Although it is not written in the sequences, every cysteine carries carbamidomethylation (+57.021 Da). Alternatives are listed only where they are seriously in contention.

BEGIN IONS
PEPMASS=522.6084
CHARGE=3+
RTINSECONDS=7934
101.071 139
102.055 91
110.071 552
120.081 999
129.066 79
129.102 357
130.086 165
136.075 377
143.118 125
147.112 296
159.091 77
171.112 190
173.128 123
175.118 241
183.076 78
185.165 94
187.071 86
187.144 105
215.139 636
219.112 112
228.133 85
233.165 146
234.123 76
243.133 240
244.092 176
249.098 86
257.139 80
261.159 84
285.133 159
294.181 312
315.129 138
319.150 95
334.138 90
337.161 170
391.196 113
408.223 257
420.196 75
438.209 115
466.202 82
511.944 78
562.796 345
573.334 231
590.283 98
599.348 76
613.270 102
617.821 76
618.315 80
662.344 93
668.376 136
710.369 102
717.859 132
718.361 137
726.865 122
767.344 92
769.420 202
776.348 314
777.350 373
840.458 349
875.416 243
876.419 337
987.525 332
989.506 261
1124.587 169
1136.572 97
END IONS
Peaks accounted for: immonium F (120.081); a2 (215.139); immonium H (110.071); y1-H2O (129.102); y7 (840.458); y9²⁺ (562.796); y8 (987.525); y2 (294.181); y1 (147.112); y3 (408.223); b2 (243.133); y6 (769.420); int. AQH (337.161); y9 (1124.587); y1-NH3 (130.086); int. HF (285.133); immonium Q (101.071); y12-H2O²⁺ isotope (718.361); y5 (668.376); y12-H2O²⁺ (717.859); y12²⁺ (726.865); y3-NH3 (391.196); int. FA (219.112); y11²⁺ (662.344); immonium E (102.055); int. LN (228.133); y4²⁺ (261.159); int. EAQH (466.202); y10-NH3²⁺ (618.315); int. HF-CO (257.139); y10-H2O²⁺ (617.821)
Top hit: IEAQHFATFLNFK [99%]
Molecular formula: C75H108N18O19 | Theoretical neutral mass: 1564.8038 Da | Cleavages seen: 11 of 12 | Order not fixed by the main ion series: A3-Q4

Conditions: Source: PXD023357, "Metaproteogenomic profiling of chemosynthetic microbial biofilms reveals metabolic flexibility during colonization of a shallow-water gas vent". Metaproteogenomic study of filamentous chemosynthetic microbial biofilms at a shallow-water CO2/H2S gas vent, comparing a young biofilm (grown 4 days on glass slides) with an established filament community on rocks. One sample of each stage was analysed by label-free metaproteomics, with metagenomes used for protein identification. The sample: organism: microbial mat metagenome (Epsilon- and Gammaproteobacteria); material: filamentous microbial biofilm; setting: shallow-water marine gas vent, about 3 m depth; extract: total protein, Laemmli buffer and urea, in-gel trypsin digest; method: label-free nanoLC-MS/MS, C18, Q Exactive HF, data-dependent acquisition. Digestion enzyme: trypsin.